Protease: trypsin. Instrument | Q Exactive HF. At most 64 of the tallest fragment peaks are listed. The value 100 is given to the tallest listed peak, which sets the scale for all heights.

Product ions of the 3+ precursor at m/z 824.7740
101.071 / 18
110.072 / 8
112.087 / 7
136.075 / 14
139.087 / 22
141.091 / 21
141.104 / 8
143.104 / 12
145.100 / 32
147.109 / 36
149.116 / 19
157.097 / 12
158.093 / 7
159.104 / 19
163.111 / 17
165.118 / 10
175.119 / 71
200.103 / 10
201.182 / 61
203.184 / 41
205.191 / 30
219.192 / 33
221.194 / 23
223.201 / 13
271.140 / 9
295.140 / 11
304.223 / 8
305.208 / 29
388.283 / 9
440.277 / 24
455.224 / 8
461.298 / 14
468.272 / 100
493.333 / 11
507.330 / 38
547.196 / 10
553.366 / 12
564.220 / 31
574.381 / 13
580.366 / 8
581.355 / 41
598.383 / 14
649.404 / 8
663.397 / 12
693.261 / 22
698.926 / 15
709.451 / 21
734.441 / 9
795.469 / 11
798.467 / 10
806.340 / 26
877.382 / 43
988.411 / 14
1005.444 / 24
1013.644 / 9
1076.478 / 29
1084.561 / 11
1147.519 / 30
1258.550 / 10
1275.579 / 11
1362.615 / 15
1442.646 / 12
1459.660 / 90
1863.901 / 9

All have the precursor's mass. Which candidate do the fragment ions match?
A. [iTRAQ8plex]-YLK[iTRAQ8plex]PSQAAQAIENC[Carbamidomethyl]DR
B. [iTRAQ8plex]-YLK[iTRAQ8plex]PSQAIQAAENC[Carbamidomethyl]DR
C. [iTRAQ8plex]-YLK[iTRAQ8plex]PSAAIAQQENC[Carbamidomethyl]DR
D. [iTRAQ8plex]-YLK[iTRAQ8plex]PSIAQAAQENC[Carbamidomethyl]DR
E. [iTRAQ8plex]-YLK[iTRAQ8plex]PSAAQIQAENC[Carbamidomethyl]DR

Option A, [iTRAQ8plex]-YLK[iTRAQ8plex]PSQAAQAIENC[Carbamidomethyl]DR. b and y ions that find a matching peak: 19 for A, 14 for B, 10 for C, 10 for D and 12 for E.

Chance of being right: 0.99
Explained peaks: 468.272 -> b1; 1459.660 -> y13; 175.119 -> y1; 877.382 -> y7; 581.355 -> b2; 507.330 -> b3++; 564.220 -> y4; 1147.519 -> y10; 1076.478 -> y9; 806.340 -> y6; 440.277 -> a1; 1005.444 -> y8; 693.261 -> y5; 101.071 -> imm Q; 1362.615 -> y12; 698.926 -> b7++; 136.075 -> imm Y; 988.411 -> y8-NH3; 553.366 -> a2; 1442.646 -> y13-NH3; 663.397 -> b6++; 1275.579 -> y11; 1258.550 -> y11-NH3; 547.196 -> y4-NH3; 798.467 -> b9++; 200.103 -> int QA; 734.441 -> b8++; 271.140 -> int QAA; 1013.644 -> b3; 455.224 -> int PSQAA; 112.087 -> imm R-NH3; 158.093 -> y1-NH3